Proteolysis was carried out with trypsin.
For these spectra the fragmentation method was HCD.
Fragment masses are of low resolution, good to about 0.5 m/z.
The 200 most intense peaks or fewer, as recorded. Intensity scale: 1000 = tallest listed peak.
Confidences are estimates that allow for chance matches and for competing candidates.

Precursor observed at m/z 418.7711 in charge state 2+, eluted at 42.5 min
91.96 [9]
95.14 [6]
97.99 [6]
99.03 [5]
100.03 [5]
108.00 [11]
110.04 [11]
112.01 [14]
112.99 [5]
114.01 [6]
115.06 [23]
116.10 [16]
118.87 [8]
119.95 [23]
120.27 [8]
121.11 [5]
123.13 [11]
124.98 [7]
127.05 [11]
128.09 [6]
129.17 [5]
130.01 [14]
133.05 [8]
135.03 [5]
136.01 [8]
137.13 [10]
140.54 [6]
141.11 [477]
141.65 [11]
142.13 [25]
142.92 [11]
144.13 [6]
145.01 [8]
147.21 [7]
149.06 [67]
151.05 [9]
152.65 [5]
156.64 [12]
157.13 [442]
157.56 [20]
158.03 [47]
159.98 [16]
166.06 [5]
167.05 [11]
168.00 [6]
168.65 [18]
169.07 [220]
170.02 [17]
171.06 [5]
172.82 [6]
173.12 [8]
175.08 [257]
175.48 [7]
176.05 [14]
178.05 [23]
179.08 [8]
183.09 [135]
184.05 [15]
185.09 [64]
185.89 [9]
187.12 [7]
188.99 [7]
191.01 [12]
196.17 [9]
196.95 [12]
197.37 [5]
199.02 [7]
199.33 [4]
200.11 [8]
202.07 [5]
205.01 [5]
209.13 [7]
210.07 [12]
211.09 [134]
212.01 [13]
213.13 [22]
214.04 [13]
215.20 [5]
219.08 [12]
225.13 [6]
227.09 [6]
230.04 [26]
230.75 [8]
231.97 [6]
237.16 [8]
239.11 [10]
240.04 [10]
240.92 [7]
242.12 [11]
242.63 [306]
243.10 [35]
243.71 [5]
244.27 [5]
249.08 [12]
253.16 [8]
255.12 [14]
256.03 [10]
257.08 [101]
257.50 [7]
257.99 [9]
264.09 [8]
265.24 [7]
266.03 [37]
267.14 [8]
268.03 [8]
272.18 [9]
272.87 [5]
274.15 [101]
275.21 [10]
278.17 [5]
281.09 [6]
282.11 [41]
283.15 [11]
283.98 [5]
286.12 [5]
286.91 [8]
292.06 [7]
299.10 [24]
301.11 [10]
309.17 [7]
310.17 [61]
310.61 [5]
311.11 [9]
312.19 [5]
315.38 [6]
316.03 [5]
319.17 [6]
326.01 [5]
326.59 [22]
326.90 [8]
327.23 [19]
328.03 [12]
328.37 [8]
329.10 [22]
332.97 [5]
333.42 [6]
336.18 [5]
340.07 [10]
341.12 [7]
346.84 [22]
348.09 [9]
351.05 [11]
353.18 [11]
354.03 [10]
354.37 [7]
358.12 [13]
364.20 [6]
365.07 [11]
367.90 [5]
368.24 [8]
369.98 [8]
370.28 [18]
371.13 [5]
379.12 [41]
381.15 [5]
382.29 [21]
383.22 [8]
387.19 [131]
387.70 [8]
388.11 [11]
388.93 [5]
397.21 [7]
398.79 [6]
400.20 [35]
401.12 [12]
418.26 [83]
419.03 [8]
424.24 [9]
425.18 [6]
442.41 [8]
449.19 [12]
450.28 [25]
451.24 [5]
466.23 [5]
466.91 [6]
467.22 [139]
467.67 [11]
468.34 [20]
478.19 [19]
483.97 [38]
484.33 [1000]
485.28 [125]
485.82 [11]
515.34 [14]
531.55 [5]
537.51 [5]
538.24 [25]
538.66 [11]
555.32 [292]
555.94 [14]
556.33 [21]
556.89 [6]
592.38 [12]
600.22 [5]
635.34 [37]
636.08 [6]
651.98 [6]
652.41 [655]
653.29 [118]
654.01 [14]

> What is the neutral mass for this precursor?
835.528 Da, from (m/z − 1.00728) × 2.

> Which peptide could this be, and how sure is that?
ALPAPIVR
Estimated confidence: 99%
Next best: none found

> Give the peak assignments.
157.13,a2
175.08,y1
185.09,b2
242.63,y4^2
257.08,y2-NH3
274.15,y2
282.11,b3
387.19,y3
450.28,b5
451.24,b5+i
467.22,y4-NH3
484.33,y4
485.28,y4+i
538.24,y5-NH3
555.32,y5
635.34,y6-NH3
652.41,y6
653.29,y6+i

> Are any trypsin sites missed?
No.

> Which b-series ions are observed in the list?
b2, b3 and b5.

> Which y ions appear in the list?
y1, y2, y3, y4, y5 and y6.